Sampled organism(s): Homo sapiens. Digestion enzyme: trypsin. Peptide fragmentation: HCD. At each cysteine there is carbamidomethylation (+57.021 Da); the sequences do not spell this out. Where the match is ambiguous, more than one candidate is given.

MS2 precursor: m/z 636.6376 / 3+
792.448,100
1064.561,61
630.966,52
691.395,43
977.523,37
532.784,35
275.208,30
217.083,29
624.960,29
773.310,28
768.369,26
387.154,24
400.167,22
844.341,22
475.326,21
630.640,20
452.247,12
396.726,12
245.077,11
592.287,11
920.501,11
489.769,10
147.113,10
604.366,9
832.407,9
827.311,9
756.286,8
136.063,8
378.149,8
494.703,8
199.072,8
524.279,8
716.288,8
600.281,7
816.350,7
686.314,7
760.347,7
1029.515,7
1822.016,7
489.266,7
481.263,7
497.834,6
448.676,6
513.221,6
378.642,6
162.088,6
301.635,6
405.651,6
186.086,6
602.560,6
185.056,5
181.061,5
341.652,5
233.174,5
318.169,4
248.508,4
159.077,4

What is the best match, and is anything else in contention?
DEKNDNGASGQTSESIKK
Conf.: 99%
Close rivals: none found

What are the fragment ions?
792.448 (y7), 1064.561 (y10), 630.966 (parent-NH3^3), 691.395 (y6), 977.523 (y9), 532.784 (y10^2), 275.208 (y2), 217.083 (a2), 773.310 (b7), 768.369 (y15^2), 387.154 (b7^2), 844.341 (b8), 475.326 (y4), 630.640 (parent-H2O^3), 452.247 (y8-NH3^2), 396.726 (y7^2), 245.077 (b2), 920.501 (y8), 147.113 (y1), 604.366 (y5), 832.407 (y16^2), 827.311 (b8-NH3), 756.286 (b7-NH3), 378.149 (b7-H2O^2), 494.703 (b10^2), 524.279 (y10-NH3^2), 716.288 (b6), 816.350 (a8), 489.266 (y9^2), 378.642 (b7-NH3^2), 186.086 (int. GQ), 159.077 (int. AS)

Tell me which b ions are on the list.
b2, b6, b7, b8 and b10.

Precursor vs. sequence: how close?
Theoretical m/z 636.6362; mass error +2.2 ppm.

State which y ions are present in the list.
y1, y2, y4, y5, y6, y7, y8, y9, y10, y15 and y16.

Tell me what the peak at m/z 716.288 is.
At m/z 716.288: b6, corresponding to the first 6 residues (DEKNDN), charge 1+.